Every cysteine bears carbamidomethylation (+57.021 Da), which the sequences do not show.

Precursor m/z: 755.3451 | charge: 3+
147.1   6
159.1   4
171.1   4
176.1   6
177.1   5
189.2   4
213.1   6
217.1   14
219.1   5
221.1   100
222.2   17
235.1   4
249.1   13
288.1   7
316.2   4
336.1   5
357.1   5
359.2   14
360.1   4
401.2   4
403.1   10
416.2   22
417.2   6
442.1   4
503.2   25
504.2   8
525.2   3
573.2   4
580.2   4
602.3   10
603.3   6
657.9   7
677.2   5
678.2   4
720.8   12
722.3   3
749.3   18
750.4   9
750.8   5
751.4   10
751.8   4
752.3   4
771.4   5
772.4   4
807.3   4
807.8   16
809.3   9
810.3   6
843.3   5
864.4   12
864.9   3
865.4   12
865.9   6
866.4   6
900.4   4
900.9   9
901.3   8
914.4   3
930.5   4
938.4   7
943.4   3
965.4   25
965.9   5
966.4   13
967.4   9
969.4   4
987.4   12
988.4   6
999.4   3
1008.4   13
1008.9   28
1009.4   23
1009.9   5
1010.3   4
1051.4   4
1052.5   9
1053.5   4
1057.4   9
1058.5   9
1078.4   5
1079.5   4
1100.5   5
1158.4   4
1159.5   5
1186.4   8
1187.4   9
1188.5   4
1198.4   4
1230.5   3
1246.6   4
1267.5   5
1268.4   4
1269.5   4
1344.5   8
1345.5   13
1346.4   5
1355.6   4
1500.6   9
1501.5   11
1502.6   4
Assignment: TFSEADLGVDEITDFVSGPDK and a sodium ion in place of a proton (+21.982 Da), position not fixed by the fragments
How sure: probable
Also possible: n/a
Fragment assignments:
a2: 221.1
y19^2+: 1008.9
y5: 503.2
y9: 965.4
y4: 416.2
y7: 749.3
y15^2+: 807.8
y3: 359.2
b2: 249.1
y8: 864.4
y6: 602.3
y17^2+: 900.9
y7 M+1: 750.4
b10: 1057.4
y14: 1500.6
b11: 1186.4
y5 M+1: 504.2
y12: 1344.5
y1: 147.1
y4 M+1: 417.2
b3: 336.1
y10: 1078.4
y14^2+: 750.8
y10 M+1: 1079.5
y3 M+1: 360.1
y16^2+: 864.9
y13^2+: 722.3

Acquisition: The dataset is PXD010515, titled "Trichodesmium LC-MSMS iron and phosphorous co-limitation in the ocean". The sample was prepared from Trichodesmium erythraeum IMS101. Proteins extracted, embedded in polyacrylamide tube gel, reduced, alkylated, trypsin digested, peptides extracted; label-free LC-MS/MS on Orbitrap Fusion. Experimental condition: strain: IMS101. Digested with trypsin. Instrument for these spectra: Orbitrap Fusion. Fragments were measured at unit resolution, so match them within 0.5 m/z.